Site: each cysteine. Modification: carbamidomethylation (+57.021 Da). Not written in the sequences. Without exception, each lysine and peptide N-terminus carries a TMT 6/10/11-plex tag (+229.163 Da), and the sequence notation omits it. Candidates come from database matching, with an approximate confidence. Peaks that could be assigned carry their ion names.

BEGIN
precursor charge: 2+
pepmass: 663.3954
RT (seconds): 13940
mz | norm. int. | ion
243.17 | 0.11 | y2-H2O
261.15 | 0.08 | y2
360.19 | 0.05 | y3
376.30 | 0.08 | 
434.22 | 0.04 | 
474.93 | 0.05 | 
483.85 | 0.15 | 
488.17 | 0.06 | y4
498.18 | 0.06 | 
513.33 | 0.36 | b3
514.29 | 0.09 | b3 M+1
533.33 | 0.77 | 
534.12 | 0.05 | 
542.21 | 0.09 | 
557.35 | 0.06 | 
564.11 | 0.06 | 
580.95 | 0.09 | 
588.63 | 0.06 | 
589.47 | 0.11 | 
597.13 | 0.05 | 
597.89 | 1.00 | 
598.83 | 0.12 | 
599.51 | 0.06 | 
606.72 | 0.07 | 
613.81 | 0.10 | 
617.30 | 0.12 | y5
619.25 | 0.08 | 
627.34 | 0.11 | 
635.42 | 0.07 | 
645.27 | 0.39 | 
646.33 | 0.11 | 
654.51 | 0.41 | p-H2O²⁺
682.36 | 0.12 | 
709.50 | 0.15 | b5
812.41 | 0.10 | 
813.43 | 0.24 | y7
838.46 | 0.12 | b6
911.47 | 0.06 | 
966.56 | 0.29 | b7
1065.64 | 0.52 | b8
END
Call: LGLPVEQVEL (0.99)
Theoretical neutral mass: 1324.7805 Da; Matched intensity: 39%; Bond coverage: 5 of 9; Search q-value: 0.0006; Residues the ladder does not order: L1-L3, P4-V5, E9-L10

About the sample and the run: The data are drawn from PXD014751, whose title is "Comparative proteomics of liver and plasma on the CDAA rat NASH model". Organism of origin: Rattus norvegicus. Experimental condition: strain: Han Wistar (RjHan:WI); time: 12 weeks on diet; diet: CDAA and CSAA animals mixed in one TMT plex. Enzyme: trypsin. The measurements used Orbitrap Fusion Lumos as the mass spectrometer and CID for fragmentation. MS2 resolution: low (0.5 m/z tolerance).